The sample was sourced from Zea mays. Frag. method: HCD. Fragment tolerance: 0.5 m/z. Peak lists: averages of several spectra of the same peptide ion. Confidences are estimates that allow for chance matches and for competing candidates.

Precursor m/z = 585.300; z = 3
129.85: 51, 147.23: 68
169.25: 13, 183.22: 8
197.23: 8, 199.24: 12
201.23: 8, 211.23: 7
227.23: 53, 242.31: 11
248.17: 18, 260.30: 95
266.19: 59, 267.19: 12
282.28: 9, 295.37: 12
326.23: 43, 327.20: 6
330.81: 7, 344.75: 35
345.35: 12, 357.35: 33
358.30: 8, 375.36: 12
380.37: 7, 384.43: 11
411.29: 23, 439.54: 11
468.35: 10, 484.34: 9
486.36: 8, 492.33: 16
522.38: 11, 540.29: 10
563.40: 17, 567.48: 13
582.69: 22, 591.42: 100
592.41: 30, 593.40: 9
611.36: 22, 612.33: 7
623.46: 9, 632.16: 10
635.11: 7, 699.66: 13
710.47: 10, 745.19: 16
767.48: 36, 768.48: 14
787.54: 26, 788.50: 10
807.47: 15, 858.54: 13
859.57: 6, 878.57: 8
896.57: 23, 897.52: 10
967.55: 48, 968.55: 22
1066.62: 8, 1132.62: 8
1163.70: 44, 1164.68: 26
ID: AGHPEVPVAEGSHEPLK [0.99]
Molecular formula: C77H120N22O25; Theoretical neutral mass: 1752.8795 Da; Explained intensity: 69%
What each peak is: y1 = 147.23 | y2-H2O = 242.31 | b3-H2O = 248.17 | y2 = 260.30 | b3 = 266.19 | b7^2 = 344.75 | y3 = 357.35 | y3 iso1 = 358.30 | y7^2 = 384.43 | y4-H2O = 468.35 | y9^2 = 484.34 | y4 = 486.36 | b5 = 492.33 | a6 = 563.40 | y11^2 = 582.69 | b6 = 591.42 | b6 iso1 = 592.41 | y5 = 623.46 | y12^2 = 632.16 | b13^2 = 635.11 | b14^2 = 699.66 | y6 = 710.47 | y14^2 = 745.19 | y7 = 767.48 | y7 iso1 = 768.48 | b8 = 787.54 | b8 iso1 = 788.50 | b9 = 858.54 | b9 iso1 = 859.57 | y8-H2O = 878.57 | y8 = 896.57 | y8 iso1 = 897.52 | y9 = 967.55 | y9 iso1 = 968.55 | y10 = 1066.62 | y11 = 1163.70 | y11 iso1 = 1164.68